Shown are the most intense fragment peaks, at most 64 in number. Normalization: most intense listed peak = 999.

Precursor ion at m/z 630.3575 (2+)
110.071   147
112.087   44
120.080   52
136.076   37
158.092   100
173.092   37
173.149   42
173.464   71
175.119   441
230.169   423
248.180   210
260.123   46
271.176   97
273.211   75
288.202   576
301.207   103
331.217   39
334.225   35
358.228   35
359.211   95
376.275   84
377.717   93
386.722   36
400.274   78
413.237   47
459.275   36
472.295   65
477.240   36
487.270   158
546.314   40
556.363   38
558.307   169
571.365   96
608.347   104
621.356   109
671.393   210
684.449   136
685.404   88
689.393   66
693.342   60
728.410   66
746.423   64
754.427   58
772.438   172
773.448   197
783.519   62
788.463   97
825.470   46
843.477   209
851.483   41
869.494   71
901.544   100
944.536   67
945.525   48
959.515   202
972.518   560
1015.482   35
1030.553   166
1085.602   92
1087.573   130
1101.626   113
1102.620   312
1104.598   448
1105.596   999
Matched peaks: {"Imm-R-NH3": 112.087, "y1-NH3+": 158.092, "int TA": 173.092, "y1+": 175.119, "tag ion": 230.169, "y2-NH3+": 271.176, "a1+": 273.211, "y2+": 288.202, "b1+": 301.207, "b2+": 358.228, "a3+": 459.275, "b3+": 487.270, "b4+": 558.307, "precursor-H2O++": 621.356, "b5+": 671.393, "b6-H2O+": 754.427, "b6+": 772.438, "y7+": 773.448, "b7-H2O+": 825.470, "b7+": 843.477, "y9+": 959.515, "b8+": 972.518, "b9+": 1085.602}
Candidate peptides:
#1 (tmt)-AGEALTAELR (secure, 99%)
Formula: C51[13C]4H95N14[15N]O18; Calculated monoisotopic mass: 1258.7084 Da; Matched intensity: 47%; Protein: NAD(P)-binding protein (CTHT_0014720, G0S1T2); Residues: 77-86; Species: Chaetomium thermophilum; Measured neutral mass: 1258.700 Da; Stretches of unproven order: none

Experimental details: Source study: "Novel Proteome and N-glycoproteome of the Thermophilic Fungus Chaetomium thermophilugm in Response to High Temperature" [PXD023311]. Source species: Thermochaetoides thermophila. Conditions of this sample: strain: CGMCC 3.17990; material: mycelium; medium: CCM medium; time: 3 days growth; temperature: 30, 50 and 55 °C mixed in one TMT set; fraction: 10. Proteins were digested with trypsin. Peptides were fragmented with HCD and the spectra were recorded on Q Exactive Plus.